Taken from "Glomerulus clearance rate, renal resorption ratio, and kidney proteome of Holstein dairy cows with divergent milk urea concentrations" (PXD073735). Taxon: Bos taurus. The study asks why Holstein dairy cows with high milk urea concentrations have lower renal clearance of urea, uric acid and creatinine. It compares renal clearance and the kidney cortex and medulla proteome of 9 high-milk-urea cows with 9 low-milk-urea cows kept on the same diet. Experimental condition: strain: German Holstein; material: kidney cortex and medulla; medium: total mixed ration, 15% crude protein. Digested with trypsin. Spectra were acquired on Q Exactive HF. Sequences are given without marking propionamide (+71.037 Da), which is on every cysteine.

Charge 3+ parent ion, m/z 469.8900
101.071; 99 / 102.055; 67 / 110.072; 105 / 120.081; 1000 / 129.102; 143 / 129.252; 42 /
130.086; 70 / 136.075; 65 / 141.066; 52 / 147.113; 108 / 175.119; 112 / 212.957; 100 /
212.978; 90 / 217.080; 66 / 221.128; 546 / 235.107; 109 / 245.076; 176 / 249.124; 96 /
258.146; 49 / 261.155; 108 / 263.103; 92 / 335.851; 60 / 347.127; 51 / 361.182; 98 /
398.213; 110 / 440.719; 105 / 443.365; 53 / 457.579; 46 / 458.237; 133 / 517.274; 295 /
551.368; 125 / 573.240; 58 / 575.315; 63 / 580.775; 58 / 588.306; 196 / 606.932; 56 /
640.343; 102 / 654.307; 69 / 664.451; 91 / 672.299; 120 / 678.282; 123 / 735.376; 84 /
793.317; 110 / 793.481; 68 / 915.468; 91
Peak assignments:
m/z 101.07: Imm-Q
m/z 102.06: Imm-E
m/z 110.07: Imm-H
m/z 120.08: Imm-F
m/z 129.10: y1-H2O+
m/z 130.09: y1-NH3+
m/z 147.11: y1+
m/z 217.08: internal-DE-CO
m/z 221.13: a2+
m/z 235.11: internal-FD-CO
m/z 245.08: internal-DE
m/z 249.12: b2+
m/z 261.16: y2+
m/z 263.10: internal-FD
m/z 398.21: y3+
m/z 458.24: y7++
m/z 640.34: y5+
m/z 915.47: y7+
Ranked matches:
  TFDEFQELHNK: 99%
Molecular formula: C63H90N16O21
Calculated mass: 1406.6466 Da
From protein: Phosphatidylinositol 4-phosphate 3-kinase C2 domain-containing subunit alpha (PIK3C2A, E1BE68)
Residues whose order the peaks leave open: T1-F2, D3-E4, F5-Q6, E7-L8